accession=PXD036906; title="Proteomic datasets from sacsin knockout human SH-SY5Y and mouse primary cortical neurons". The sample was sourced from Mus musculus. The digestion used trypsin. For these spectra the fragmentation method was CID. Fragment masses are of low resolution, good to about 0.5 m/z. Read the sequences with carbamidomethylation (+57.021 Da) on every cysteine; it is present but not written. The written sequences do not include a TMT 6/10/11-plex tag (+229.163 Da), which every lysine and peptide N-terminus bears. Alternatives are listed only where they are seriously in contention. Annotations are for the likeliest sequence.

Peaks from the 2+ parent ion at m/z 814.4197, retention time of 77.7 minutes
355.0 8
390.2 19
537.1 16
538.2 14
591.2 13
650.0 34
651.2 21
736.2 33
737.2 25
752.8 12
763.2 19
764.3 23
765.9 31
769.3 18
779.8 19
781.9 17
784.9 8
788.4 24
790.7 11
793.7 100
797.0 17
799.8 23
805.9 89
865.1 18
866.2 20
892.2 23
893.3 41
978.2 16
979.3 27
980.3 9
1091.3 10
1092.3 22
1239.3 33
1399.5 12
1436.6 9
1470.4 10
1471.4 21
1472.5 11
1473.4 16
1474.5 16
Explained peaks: 736.2 (y7), 865.1 (y8 +E), 978.2 (y9 +L), 1091.3 (y10 +L), 537.1 (b2 +CF), 650.0 (b3 +L), 763.2 (b4 +L), 892.2 (b5 +E), 979.3 (b6 +S), 1436.6 (b11-NH3), 980.3 (b6 isotope)
Suggested sequence: CFLLESNSSSVR
Estimated probability: 0.99
Not ruled out: n/a
Elemental formula: C66[13C]4H115N18[15N]O23S; Calculated mass: 1626.8238 Da; Precursor mass error: +0.6 ppm; Share of listed intensity explained: 24%; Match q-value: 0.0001; Protein: E3 ubiquitin-protein ligase UBR4 (Ubr4, A2AN08); Position in protein: 3411-3422; Organism: Mus musculus